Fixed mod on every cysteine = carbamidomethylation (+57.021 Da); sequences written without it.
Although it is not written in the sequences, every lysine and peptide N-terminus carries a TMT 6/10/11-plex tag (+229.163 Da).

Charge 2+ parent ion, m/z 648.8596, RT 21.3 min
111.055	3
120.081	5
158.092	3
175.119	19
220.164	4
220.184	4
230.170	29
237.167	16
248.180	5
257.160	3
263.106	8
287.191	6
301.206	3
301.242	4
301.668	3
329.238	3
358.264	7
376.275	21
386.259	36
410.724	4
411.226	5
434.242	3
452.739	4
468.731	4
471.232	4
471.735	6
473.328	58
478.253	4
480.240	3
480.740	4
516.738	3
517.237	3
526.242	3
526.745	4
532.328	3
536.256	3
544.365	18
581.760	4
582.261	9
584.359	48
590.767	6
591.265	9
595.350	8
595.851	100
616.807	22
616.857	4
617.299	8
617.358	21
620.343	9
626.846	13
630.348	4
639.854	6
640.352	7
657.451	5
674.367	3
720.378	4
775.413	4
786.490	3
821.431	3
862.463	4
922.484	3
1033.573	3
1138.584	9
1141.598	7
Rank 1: GTTNATFTVR - 0.90
PTMs: only the fixed ones
Formula: C53[13C]4H94N15[15N]O18
Theoretical neutral mass: 1295.7037 Da
Precursor mass error: +0.8 ppm
Cleavages seen: 5 of 9
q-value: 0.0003
Observed mass: 1295.705 Da
Labelled peaks: immonium F (120.081) | y1-NH3 (158.092) | y1 (175.119) | whole tag (230.170) | y2-NH3 (257.160) | b1 (287.191) | precursor-H2O^2 (639.854) | precursor-H2O^2 13C (640.352) | b5 (674.367) | b6 (775.413) | b7 (922.484)

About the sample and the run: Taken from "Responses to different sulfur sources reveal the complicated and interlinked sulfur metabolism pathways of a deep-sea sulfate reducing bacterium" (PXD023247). The sample was obtained from Oceanidesulfovibrio marinus. Conditions of this sample: run type: fraction series; strain: CS1; material: cells. enzyme=trypsin. Fragmentation: HCD; instrument: Q Exactive Plus.